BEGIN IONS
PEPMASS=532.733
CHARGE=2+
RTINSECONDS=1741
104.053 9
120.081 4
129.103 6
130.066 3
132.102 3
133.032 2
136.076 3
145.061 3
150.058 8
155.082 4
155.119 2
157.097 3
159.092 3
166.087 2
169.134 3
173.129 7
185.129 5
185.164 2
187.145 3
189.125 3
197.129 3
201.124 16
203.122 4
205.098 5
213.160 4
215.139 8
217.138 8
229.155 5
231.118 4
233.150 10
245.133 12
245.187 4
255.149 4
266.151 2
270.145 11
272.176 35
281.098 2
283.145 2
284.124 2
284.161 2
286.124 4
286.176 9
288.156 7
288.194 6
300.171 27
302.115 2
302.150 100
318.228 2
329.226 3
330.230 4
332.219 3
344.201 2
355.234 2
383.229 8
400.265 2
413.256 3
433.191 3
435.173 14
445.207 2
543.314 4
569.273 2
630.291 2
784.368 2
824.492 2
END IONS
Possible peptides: {"SGAPVSMPGMM": "weak"}
Precursor neutral mass: 1063.451 Da
Marked peaks: Imm-M (104.053), b2 (145.061), y1 (150.058), y2 (281.098), y4 (435.173), b7 (630.291), b9 (784.368)

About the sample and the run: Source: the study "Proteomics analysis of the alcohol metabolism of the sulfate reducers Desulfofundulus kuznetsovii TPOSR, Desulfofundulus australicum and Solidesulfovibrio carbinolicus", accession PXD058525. The sample: organism: Desulfofundulus kuznetsovii; strain: TPOSR; material: cells; genotype: wild type; treatment: electron donor: butanol; dose: 5 mM; medium: sulfate basal medium with cobalt and vitamin B12; time: mid-exponential phase; setting: 55 °C. The peptides come from proteins digested with trypsin. Acquisition: HCD on Orbitrap Exploris 480.